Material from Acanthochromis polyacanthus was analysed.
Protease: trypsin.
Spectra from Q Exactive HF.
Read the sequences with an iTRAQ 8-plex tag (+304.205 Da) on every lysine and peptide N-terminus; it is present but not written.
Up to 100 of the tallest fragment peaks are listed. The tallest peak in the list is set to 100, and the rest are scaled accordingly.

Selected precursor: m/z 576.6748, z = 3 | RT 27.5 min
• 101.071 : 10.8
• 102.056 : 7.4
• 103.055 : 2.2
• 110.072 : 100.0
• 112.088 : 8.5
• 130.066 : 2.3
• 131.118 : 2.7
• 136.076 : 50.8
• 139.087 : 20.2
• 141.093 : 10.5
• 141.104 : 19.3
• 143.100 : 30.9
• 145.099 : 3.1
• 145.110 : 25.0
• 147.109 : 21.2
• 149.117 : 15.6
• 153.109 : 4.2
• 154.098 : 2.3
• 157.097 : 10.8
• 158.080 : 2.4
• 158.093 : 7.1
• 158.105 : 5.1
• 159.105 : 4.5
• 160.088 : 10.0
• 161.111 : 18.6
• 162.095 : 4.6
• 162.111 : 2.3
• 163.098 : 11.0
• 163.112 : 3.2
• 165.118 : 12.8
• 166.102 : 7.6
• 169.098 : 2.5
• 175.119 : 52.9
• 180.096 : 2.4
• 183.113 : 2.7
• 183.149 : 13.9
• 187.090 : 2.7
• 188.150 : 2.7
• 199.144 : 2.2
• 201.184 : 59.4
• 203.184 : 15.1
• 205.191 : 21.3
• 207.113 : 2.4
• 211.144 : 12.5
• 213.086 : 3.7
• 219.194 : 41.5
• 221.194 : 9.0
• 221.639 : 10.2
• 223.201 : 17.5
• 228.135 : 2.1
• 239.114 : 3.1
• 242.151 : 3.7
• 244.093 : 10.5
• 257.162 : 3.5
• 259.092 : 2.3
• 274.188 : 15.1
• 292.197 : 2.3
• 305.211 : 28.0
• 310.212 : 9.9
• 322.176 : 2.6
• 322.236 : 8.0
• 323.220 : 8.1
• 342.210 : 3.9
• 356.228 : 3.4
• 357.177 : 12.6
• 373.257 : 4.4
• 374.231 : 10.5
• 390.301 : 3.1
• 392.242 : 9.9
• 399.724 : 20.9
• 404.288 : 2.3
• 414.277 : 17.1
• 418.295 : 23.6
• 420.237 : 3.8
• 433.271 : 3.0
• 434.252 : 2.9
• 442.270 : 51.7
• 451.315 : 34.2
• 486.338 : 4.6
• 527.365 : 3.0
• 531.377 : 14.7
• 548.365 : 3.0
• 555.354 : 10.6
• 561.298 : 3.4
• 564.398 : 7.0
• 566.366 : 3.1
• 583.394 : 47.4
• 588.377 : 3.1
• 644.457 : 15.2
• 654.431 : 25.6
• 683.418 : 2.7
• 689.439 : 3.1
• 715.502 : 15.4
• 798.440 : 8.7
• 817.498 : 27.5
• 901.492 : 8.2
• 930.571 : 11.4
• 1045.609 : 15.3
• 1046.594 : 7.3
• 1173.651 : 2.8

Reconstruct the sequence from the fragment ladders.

Neutral mass 1727.003 Da (precursor m/z 576.6748, 3+).

y series, C-terminal end first, starting from the mass of water plus a proton (19.018):
y1 175.119: +156.101 = R
y2 274.188: +99.069 = V
y3 373.257: +99.069 = V
y4 486.338: +113.081 = L/I
y5 583.394: +97.056 = P
y6 654.431: +71.037 = A
y7 817.498: +163.067 = Y
y8 930.571: +113.073 = L/I
y9 1045.609: +115.038 = D
y10 1173.651: +128.042 = Q
The gap from the last y ion to the whole peptide (MH+) is 554.36, which corresponds to a gap consistent with H + L/I, after taking off the terminal +304.21

b ladder (N-terminus first), start = proton (1.007):
b1 442.270: +441.263 = H with the terminal +304.21
b2 555.354: +113.084 = L/I
b3 683.418: +128.064 = Q
b4 798.440: +115.022 = D

We match the spectrum to HLQDLYAPLVVR, calculated mass 1727.004 Da. The masses do not tell L from I, so that choice is not read from the ladders.

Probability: 99%
Matched peaks: 175.119 y1+, 274.188 y2+, 373.257 y3+, 486.338 y4+, 583.394 y5+, 292.197 y5++, 654.431 y6+, 817.498 y7+, 930.571 y8+, 1045.609 y9+, 1173.651 y10+, 442.270 b1+, 221.639 b1++, 555.354 b2+, 683.418 b3+, 342.210 b3++, 798.440 b4+, 399.724 b4++, 158.093 y1-NH3+, 257.162 y2-NH3+, 356.228 y3-NH3+, 566.366 y5-NH3+, 414.277 a1+, 527.365 a2+, 169.098 AP internal, 183.149 PL-CO internal, 199.144 VV internal, 211.144 PL internal, 242.151 LQ internal, 244.093 QD internal, 310.212 PLV internal, 357.177 LQD internal, 101.071 imm. Q, 110.072 imm. H, 112.088 imm. R-NH3, 136.076 imm. Y, 305.211 whole tag